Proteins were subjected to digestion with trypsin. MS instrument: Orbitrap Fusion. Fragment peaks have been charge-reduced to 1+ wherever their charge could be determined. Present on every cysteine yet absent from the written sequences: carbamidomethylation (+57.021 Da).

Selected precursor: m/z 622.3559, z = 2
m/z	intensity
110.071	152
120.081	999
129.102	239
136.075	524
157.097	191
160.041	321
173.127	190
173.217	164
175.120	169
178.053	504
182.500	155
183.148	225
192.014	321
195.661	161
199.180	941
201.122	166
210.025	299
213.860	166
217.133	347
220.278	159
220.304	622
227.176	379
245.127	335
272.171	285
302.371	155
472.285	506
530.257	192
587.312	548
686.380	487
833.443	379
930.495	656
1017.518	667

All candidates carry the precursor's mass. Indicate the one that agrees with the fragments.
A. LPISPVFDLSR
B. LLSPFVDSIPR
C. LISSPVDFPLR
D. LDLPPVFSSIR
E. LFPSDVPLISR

Best fit: B
Matched b and y fragment ions: 2 for A, 9 for B, 4 for C, 1 for D and 1 for E.

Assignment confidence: firm, 99%
Explained peaks: {"120.08": "Imm-F", "173.13": "internal LS-CO", "175.12": "y1", "199.18": "a2", "201.12": "internal LS", "217.13": "internal PF-CO", "227.18": "b2", "245.13": "internal PF", "272.17": "y2", "472.29": "y4", "587.31": "y5", "686.38": "y6", "833.44": "y7", "930.50": "y8", "1017.52": "y9"}